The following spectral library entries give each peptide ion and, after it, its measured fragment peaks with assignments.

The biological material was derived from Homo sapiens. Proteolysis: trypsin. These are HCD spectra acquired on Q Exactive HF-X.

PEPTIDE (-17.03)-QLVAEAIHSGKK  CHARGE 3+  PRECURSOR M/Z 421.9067
[
• 102.055,"8" E immonium
• 110.072,"100" H immonium
• 120.081,"18"
• 129.102,"38" y(1)-H2O
• 130.086,"13" y(1)-NH3
• 136.076,"17"
• 143.118,"15"
• 147.113,"26" y(1)
• 156.077,"73"
• 157.097,"17"
• 171.113,"14"
• 173.092,"14"
• 175.119,"10"
• 197.128,"24" a(2)
• 201.087,"19"
• 201.122,"9"
• 225.122,"8" b(2)
• 247.131,"10"
• 258.099,"16"
• 272.123,"10" internal AEA
• 275.125,"57"
• 293.135,"11"
• 324.190,"9" b(3)
• 343.215,"42"
• 352.659,"17"
• 370.724,"14" y(7)(2+)
• 390.749,"8"
• 394.173,"25"
• 412.184,"12"
• 426.240,"14" y(8)-H2O(2+)
• 430.194,"8"
• 435.245,"17" y(8)(2+)
• 470.764,"53" y(9)(2+)
• 499.319,"8"
• 549.243,"9"
• 556.318,"11" y(5)
• 567.254,"11"
• 685.423,"8"
• 740.445,"9" y(7)
• 742.444,"17"
]
Confidence in the match: 0.99